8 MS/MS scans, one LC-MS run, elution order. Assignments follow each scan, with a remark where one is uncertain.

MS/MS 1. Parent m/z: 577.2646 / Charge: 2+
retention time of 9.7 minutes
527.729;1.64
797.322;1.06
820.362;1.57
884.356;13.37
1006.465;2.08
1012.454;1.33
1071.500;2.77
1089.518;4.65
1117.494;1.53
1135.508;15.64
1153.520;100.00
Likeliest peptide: [Acetyl]-VKSVEM[Oxidation]HHE
Confidence in the match: 40%
Neutral mass: 1152.515 Da
Fragment matches: {"y6": 797.322, "y7-CH4SO": 820.362, "y7": 884.356, "b8": 1006.465, "y8": 1012.454}

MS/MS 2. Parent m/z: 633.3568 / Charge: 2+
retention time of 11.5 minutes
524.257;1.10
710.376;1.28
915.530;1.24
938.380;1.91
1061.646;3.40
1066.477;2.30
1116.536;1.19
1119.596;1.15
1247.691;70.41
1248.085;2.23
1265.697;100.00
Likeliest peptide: [Acetyl]-SKGKITYLKGE
Confidence in the match: 35%
Neutral mass: 1264.699 Da
Fragment matches: {"y6": 710.376, "b8-H2O": 915.530, "b9": 1061.646}

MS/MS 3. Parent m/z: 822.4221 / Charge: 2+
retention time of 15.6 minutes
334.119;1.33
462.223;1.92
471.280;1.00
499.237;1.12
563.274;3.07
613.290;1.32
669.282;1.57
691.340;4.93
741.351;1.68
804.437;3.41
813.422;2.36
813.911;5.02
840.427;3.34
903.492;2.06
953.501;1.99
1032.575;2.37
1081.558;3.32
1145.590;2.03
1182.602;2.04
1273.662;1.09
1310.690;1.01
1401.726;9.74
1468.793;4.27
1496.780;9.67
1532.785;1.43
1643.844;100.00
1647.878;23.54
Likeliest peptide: LEQQNQVLQTKWE
Confidence in the match: 99%
Neutral mass: 1642.830 Da
Fragment matches: {"y4": 563.274, "b5": 613.290, "y5": 691.340, "b6": 741.351, "y6": 804.437, "parent-H2O 2+": 813.422, "parent-NH3 2+": 813.911, "b7": 840.427, "y7": 903.492, "b8": 953.501, "b9": 1081.558, "y9": 1145.590, "b10": 1182.602, "y10": 1273.662, "b11": 1310.690, "y11": 1401.726, "a12": 1468.793, "b12": 1496.780}

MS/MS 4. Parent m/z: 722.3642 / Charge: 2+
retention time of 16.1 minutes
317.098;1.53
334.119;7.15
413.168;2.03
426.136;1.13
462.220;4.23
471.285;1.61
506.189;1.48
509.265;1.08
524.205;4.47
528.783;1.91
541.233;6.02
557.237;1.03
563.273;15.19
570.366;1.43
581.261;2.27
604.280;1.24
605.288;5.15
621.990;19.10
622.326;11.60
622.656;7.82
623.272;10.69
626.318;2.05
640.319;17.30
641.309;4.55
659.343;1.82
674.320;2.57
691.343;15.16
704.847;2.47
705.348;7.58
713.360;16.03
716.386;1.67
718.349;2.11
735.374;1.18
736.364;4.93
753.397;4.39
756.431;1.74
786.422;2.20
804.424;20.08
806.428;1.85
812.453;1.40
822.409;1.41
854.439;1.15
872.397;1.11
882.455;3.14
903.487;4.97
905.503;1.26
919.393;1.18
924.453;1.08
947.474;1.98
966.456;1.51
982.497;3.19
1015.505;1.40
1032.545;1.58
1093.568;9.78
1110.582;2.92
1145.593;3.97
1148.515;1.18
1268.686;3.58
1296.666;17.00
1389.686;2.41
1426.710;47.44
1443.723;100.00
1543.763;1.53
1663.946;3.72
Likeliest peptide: [Acetyl]-QQNQVLQTKWE
Confidence in the match: 80%
Neutral mass: 1442.714 Da
Fragment matches: {"b4-NH3": 524.205, "b4": 541.233, "y4": 563.273, "b5-NH3": 623.272, "b10-NH3 2+": 640.319, "y5-NH3": 674.320, "y5": 691.343, "parent-H2O 2+": 713.360, "b6-H2O": 735.374, "b6-NH3": 736.364, "b6": 753.397, "y6-H2O": 786.422, "y6": 804.424, "y7": 903.487, "b8": 982.497, "b9-NH3": 1093.568, "b9": 1110.582, "y9": 1145.593, "b10": 1296.666, "parent": 1443.723}

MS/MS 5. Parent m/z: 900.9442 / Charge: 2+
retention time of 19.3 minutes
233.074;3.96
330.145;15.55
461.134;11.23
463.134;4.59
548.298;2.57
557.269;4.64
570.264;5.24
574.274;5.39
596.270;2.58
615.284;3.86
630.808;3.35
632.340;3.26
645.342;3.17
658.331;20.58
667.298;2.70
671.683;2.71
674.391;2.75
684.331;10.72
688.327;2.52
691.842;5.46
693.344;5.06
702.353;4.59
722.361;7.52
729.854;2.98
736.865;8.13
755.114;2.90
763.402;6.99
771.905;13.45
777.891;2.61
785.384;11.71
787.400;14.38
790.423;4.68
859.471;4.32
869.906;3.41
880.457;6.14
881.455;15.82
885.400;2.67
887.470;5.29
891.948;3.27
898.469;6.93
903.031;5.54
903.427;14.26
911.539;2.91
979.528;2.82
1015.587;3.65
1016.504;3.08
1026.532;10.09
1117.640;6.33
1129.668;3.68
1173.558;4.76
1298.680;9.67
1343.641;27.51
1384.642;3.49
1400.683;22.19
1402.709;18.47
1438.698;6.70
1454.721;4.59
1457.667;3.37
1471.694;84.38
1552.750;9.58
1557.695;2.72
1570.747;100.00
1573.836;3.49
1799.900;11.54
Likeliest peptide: NLVDNGATLQM[Oxidation]GIGAVPD
Confidence in the match: 90%
Source protein: Acetyl-CoA hydrolase (acer-1, Q18599) | Protein positions: 238-255 | Neutral mass: 1799.874 Da
Fragment matches: {"b6-NH3": 596.270, "b7-NH3": 667.298, "b7": 684.331, "b8": 785.384, "b9-H2O": 880.457, "y9-H2O": 885.400, "parent-H2O 2+": 891.948, "b9": 898.469, "y9": 903.427, "y10": 1016.504, "b10": 1026.532, "b11": 1173.558, "b13": 1343.641, "b14": 1400.683, "b15-NH3": 1454.721, "y15-NH3": 1457.667, "b15": 1471.694, "b16-H2O": 1552.750}

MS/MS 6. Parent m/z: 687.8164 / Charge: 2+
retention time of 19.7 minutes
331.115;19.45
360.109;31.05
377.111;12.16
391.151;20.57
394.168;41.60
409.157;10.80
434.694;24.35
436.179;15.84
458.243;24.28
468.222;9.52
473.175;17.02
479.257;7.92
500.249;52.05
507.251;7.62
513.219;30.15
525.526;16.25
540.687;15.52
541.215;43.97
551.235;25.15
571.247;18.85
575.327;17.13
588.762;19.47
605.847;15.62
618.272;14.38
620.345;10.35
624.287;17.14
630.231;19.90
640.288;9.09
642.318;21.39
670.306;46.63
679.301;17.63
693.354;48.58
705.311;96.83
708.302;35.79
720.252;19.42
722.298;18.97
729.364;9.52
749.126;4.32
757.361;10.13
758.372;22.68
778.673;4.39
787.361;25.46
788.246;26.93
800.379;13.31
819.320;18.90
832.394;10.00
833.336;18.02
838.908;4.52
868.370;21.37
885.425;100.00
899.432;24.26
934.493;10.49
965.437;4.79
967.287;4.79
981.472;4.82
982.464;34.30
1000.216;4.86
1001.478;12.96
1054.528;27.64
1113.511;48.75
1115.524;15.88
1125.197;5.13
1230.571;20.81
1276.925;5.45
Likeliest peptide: VM[Oxidation]FLYSQLDNE
Confidence in the match: 99%
Source protein: Leucine-rich repeat flightless-interacting protein 2 (flap-1, Q8MQ17) | Protein positions: 101-111 | Neutral mass: 1373.618 Da
Fragment matches: {"y3-NH3": 360.109, "y5": 618.272, "parent-NH3 2+": 679.301, "y6": 705.311, "a6": 729.364, "b6": 757.361, "y7": 868.370, "b7": 885.425, "y8": 981.472, "b9": 1113.511}

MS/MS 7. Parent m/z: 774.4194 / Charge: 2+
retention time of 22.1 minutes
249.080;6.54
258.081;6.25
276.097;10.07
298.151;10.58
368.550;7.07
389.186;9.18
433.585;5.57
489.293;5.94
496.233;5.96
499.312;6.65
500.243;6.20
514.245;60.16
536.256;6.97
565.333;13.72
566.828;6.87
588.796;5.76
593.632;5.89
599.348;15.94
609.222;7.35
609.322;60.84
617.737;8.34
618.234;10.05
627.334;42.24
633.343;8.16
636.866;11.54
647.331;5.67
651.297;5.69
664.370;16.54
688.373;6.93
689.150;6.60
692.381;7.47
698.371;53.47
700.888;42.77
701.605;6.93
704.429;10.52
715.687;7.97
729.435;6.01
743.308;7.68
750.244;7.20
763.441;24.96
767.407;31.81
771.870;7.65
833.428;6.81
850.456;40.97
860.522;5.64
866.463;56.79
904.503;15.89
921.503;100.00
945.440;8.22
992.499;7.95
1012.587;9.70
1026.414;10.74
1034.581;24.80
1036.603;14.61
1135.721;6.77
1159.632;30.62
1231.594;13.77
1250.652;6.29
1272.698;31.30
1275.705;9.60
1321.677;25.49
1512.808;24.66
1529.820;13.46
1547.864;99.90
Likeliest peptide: [Acetyl]-LAADTLASVKFIQE
Confidence in the match: 85%
Source protein: Eukaryotic peptide chain release factor subunit 1 (erfa-1, O16520) | Protein positions: 278-291 | Neutral mass: 1546.824 Da
Fragment matches: {"b5-H2O": 496.233, "b5": 514.245, "b6-H2O": 609.322, "b6": 627.334, "b12 2+": 636.866, "y5-NH3": 647.331, "y5": 664.370, "b13-NH3 2+": 692.381, "b7": 698.371, "b13 2+": 700.888, "y6": 763.441, "b8-H2O": 767.407, "y7-NH3": 833.428, "y7": 850.456, "b9-H2O": 866.463, "y8": 921.503, "b10": 1012.587, "y9": 1034.581, "b11": 1159.632, "y11": 1250.652, "b12": 1272.698, "y12": 1321.677}

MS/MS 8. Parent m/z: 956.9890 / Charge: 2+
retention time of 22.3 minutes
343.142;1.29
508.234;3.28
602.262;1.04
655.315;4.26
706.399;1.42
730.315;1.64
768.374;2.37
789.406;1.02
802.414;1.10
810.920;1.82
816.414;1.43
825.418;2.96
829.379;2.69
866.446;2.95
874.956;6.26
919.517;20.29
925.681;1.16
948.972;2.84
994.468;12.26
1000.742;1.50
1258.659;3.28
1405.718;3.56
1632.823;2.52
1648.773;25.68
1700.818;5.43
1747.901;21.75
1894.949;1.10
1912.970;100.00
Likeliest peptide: VIGIHWGGVPNEFNGAVF
Confidence in the match: 90%
Source protein: Glutamyl endopeptidase (sspA, P0C1U8) | Protein positions: 248-265 | Neutral mass: 1911.963 Da
Fragment matches: {"int(PNEFN)": 602.262, "b6": 706.399, "b15 2+": 789.406, "b16-NH3 2+": 816.414, "b9": 919.517, "y9": 994.468, "y16": 1700.818, "b17": 1747.901, "parent": 1912.970}

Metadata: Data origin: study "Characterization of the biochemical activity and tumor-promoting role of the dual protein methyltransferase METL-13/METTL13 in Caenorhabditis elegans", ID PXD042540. Sample from Caenorhabditis elegans. The study tests whether the C. elegans METTL13 ortholog METL-13 methylates elongation factor EEF-1A at the N-terminal G2 and at K55, as the human enzyme does. EEF-1A was enriched from wild-type and metl-13(tm6870) mutant worm extracts, and its methylation was measured by LC-MS/MS. Proteolytic enzyme: Glu-C.